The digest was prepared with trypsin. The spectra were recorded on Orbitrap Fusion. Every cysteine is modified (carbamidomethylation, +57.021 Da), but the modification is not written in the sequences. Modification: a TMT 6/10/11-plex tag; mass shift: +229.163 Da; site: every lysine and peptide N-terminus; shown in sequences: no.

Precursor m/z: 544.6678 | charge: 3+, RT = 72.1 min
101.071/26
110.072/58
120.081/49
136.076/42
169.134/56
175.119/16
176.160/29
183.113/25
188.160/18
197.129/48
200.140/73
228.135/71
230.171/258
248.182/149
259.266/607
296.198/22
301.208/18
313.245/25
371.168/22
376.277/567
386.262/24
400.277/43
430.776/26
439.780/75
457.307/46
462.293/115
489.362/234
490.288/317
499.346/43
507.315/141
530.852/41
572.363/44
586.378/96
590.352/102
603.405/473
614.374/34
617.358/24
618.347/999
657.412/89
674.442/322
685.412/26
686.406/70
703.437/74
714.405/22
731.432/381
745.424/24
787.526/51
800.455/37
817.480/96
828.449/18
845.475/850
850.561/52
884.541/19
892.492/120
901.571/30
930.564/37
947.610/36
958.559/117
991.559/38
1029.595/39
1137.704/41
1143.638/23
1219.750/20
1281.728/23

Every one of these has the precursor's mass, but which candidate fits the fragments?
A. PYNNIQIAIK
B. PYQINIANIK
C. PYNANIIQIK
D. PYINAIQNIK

Option B: PYQINIANIK.

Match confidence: confident, 99%
Marked peaks: 618.347 -> b3 | 845.475 -> b5 | 376.277 -> y1 | 603.405 -> y3 | 731.432 -> b4 | 674.442 -> y4 | 490.288 -> b2 | 230.171 -> tag ion | 489.362 -> y2 | 958.559 -> b6 | 462.293 -> a2 | 590.352 -> a3 | 817.480 -> a5 | 586.378 -> y3-NH3 | 657.412 -> y4-NH3 | 703.437 -> a4 | 200.140 -> int(IN-CO) | 228.135 -> int(IN) | 787.526 -> y5 | 136.076 -> imm(Y) | 1029.595 -> b7 | 930.564 -> a6 | 901.571 -> y6 | 101.071 -> imm(Q) | 1143.638 -> b8 | 714.405 -> b4-NH3 | 884.541 -> y6-NH3 | 828.449 -> b5-NH3